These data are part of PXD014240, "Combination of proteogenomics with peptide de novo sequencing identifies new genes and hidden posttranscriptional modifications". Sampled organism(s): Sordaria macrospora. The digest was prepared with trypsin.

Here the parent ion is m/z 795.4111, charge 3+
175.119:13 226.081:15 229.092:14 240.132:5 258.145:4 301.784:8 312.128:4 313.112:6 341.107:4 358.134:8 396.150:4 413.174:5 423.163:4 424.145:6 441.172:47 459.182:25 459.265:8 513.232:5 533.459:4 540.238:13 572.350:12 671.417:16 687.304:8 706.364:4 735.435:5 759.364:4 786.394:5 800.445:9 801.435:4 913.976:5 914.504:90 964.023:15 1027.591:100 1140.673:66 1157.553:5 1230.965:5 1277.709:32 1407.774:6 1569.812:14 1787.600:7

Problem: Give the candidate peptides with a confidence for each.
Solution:
  (+42.01)-SNNTVGTVYEHIINEVINAVR (99%)

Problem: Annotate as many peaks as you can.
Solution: {"y1 +R": 175.119, "y4 +NAV": 459.265, "y5 +I": 572.350, "y6 +V": 671.417, "y8 +NE": 914.504, "y9 +I": 1027.591, "y10 +I": 1140.673, "y11 +H": 1277.709, "y13 +YE": 1569.812, "y16^2 +GTV": 913.976, "b3 +(+42.01)-SNN": 358.134, "b4 +T": 459.182, "b2-H2O": 226.081, "b3-NH3": 341.107, "b4-H2O": 441.172, "b5-H2O": 540.238, "internal NN": 229.092, "internal TVG-H2O": 240.132, "internal TVG": 258.145}

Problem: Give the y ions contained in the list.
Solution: y1, y4, y5, y6, y8, y9, y10, y11, y13 and y16.